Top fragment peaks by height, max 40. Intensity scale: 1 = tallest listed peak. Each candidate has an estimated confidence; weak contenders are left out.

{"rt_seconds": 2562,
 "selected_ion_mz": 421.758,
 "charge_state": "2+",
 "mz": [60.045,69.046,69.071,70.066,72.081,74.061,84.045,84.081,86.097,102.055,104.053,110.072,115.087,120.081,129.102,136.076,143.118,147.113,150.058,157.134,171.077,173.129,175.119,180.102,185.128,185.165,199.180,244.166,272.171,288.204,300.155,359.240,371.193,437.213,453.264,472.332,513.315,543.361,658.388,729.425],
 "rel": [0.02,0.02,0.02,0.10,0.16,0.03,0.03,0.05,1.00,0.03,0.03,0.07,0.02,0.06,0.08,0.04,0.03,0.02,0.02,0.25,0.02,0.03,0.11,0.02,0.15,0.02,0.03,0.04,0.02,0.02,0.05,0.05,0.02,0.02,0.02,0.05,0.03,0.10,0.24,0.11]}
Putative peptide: LADALALR
Match probability: 98%
Formula: C37H67N11O11; Calculated monoisotopic mass: 841.5022 Da; Intensity explained: 66%; Bond coverage: 7 of 7; Protein's organism: Paracoccus denitrificans; Observed mass: 841.501 Da; Order taken from the database: none
Peak identities:
  86.097 imm(L/I)
  157.134 a(2)
  175.119 y(1)
  185.128 b(2)
  288.204 y(2)
  300.155 b(3)
  359.240 y(3)
  371.193 b(4)
  543.361 y(5)
  658.388 y(6)
  729.425 y(7)

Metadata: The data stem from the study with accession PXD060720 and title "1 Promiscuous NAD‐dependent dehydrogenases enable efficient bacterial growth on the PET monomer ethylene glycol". Material from Paracoccus denitrificans SD1 was analysed. The study asks which enzymes let Paracoccus denitrificans grow on the PET monomer ethylene glycol. Label-free whole-cell proteomics compared cells grown on ethylene glycol with cells grown on glyoxylate, and also profiled laboratory-evolved strains grown on ethylene glycol. Protein digestion was performed with trypsin. Instrument = Orbitrap Exploris 480; fragmentation = HCD.